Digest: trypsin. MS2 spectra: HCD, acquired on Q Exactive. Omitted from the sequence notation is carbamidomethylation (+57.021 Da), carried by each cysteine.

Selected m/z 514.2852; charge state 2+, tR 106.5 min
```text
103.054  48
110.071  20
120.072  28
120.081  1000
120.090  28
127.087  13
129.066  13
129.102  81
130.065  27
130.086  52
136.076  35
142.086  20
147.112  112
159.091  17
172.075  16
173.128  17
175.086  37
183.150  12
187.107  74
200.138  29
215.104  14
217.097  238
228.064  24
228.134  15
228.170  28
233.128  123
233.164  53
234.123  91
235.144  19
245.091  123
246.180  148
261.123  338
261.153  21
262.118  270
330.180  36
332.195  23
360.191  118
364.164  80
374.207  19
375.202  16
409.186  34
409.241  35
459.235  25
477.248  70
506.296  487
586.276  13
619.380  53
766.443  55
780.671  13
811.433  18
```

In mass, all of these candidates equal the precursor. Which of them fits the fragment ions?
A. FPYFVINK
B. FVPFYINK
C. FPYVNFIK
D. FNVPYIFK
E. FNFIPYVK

It is E, FNFIPYVK. Matched b and y ions stand at 2 for A, 2 for B, 2 for C, 3 for D and 8 for E.

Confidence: 99%
Peak identities:
  120.081 F immonium
  129.102 y1-H2O
  130.086 y1-NH3
  136.076 Y immonium
  147.112 y1
  228.170 y2-H2O
  233.128 int. PY-CO
  234.123 a2
  245.091 b2-NH3
  246.180 y2
  261.123 int. PY
  262.118 b2
  360.191 int. PYV
  374.207 int. IPY
  375.202 int. NFI
  409.186 b3
  409.241 y3
  506.296 y4
  619.380 y5
  766.443 y6